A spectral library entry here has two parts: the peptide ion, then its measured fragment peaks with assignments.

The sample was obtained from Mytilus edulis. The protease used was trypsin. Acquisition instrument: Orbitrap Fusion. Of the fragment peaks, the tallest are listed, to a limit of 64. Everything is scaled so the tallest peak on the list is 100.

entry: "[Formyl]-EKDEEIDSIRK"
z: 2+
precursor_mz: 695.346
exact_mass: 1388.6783
moz: [1104.564, 618.365, 503.336, 989.536, 129.103, 860.493, 686.849, 686.346, 401.170, 731.450, 268.132, 383.160, 631.302, 861.483, 616.836, 678.354, 622.302, 659.257, 175.120, 250.121, 530.208, 887.372, 375.237, 971.532, 972.519, 552.792, 512.205, 637.896, 556.573, 479.829, 246.954, 236.680, 229.346, 135.793]
abundance: [100.0, 84.1, 80.9, 77.7, 70.3, 69.1, 62.0, 61.7, 58.6, 52.8, 47.4, 40.4, 37.8, 37.6, 32.7, 23.8, 23.5, 23.3, 20.9, 20.1, 19.8, 18.9, 18.8, 18.4, 17.8, 17.4, 16.6, 13.4, 12.9, 11.8, 11.2, 10.9, 10.7, 8.5]
ann: ["y9+", "y5+", "y4+", "y8+", "y1-H2O+", "y7+", "prec-H2O++ isotope", "prec-H2O++", "b3+", "y6+", "b2-H2O+", "b3-H2O+", null, null, "y10++", null, "b10++", "b5+", null, null, null, "b7+", null, "y8-H2O+", "y8-NH3+", "y9++", "b4-H2O+", null, null, null, null, null, null, null]
Posterior probability: 90%